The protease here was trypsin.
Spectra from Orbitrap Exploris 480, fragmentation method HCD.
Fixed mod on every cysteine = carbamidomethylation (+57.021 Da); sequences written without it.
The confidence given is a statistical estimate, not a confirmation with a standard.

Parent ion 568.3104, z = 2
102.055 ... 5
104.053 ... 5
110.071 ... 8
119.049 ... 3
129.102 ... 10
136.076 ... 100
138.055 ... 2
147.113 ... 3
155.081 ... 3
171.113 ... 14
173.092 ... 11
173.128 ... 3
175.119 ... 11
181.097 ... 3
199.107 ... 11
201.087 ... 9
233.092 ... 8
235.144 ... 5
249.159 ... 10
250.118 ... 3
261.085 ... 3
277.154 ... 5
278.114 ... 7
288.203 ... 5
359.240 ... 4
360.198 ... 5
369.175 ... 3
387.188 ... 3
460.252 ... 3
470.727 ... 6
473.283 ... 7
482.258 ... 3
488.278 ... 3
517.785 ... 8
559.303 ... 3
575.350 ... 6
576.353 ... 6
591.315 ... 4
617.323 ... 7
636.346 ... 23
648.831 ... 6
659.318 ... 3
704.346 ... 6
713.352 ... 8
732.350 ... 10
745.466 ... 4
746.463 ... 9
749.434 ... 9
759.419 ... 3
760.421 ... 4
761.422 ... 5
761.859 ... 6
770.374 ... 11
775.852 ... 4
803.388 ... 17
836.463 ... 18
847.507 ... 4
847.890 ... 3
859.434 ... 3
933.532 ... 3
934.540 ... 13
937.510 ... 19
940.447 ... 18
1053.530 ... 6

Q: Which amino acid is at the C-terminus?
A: It is arginine (R).

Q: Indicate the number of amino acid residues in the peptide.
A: Its length is 10 residues.

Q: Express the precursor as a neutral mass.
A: Neutral mass: 1134.606 Da; formula: (m/z − 1.00728) × 2.

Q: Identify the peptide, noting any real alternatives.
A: TPTSIYLANR
Confidence in the match: near certain

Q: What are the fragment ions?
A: 175.119 is y1, 360.198 is y3, 473.283 is y4, 636.346 is y5, 749.434 is y6, 836.463 is y7, 937.510 is y8, 517.785 is y9^2+, 199.107 is b2, 387.188 is b4, 460.252 is y8-18^2+, 181.097 is b2-18, 369.175 is b4-18, 482.258 is b5-18, 171.113 is a2, 559.303 is precursor-18^2+, 249.159 is int(IY-28), 277.154 is int(IY), 136.076 is immonium Y

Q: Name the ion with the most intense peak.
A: The peak at m/z 136.076 belongs to immonium Y, i.e. the immonium ion of tyrosine.